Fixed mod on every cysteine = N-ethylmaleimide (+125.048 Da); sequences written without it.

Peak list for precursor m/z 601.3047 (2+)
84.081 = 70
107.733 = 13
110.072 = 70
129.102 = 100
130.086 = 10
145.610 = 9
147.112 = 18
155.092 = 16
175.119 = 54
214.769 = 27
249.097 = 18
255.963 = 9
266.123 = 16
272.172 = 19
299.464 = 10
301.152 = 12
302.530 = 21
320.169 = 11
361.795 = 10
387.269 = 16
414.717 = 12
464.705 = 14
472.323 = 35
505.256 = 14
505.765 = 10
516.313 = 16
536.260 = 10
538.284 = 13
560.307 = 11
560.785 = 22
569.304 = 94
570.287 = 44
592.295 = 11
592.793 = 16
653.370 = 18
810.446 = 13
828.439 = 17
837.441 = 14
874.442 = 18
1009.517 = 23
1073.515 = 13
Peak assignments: 84.081 [Imm-K-NH3] | 110.072 [Imm-H] | 175.119 [y1] | 301.152 [b3] | 387.269 [y3] | 464.705 [b8++] | 516.313 [y4] | 569.304 [parent-CH4SO++] | 592.295 [parent-H2O++] | 592.793 [parent-NH3++] | 653.370 [y5] | 1073.515 [y9]
Sequence: KGDM[+15.9949]THELVR
P(correct): 0.99
Mods: oxidation on M4
Precursor error: +2.3 ppm
Intensity explained: 42%
Neutral mass: 1200.595 Da

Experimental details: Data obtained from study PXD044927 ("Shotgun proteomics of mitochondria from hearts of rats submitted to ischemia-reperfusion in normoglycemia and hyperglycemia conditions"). Species of origin: Rattus norvegicus. Proteins were cut into peptides with trypsin. Spectra were acquired on Q Exactive HF.